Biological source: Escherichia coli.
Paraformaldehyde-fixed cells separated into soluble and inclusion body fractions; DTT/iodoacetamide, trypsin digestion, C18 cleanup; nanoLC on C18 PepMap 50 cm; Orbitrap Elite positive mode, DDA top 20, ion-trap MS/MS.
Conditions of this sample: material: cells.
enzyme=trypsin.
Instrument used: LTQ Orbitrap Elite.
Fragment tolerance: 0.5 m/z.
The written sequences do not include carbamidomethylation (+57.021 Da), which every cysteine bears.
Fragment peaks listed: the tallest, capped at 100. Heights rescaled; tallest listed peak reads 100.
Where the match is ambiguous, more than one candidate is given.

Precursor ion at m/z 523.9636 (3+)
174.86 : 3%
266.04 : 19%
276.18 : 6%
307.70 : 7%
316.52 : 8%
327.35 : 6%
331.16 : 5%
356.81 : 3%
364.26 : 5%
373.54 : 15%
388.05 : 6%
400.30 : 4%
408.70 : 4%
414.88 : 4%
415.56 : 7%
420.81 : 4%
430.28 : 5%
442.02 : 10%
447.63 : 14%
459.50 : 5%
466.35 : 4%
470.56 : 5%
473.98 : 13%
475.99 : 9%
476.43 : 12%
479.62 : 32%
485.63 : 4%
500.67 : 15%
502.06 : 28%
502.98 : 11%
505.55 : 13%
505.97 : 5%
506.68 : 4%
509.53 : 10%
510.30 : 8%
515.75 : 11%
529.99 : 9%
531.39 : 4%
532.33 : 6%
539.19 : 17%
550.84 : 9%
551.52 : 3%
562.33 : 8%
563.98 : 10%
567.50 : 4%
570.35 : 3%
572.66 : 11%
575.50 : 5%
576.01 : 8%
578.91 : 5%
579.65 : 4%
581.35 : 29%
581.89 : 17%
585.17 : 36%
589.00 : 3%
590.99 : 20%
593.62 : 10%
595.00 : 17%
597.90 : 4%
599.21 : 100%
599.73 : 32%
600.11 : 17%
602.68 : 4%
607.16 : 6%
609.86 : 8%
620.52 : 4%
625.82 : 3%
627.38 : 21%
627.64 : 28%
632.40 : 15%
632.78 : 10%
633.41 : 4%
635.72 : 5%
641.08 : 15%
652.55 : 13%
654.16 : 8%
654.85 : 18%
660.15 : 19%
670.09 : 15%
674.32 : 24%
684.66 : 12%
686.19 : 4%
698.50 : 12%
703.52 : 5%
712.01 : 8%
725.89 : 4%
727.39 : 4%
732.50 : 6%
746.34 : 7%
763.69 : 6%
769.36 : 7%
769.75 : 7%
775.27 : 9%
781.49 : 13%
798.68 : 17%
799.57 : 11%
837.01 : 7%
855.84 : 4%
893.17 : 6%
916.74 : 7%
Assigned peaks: 373.54 = y3, 470.56 = y4, 599.21 = b10^2 or y5, 698.50 = b12^2
Likeliest peptide: LPEQFRSLEPVVR (confidence 95%)
Modifications: none; Elemental formula: C71H116N20O20; Theoretical neutral mass: 1568.8675 Da; Precursor error: +1.0 ppm; Share of listed intensity explained: 12%; Bonds covered: 3 of 12; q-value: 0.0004; Taxon: Escherichia coli; Residues the ladder does not order: L1-E9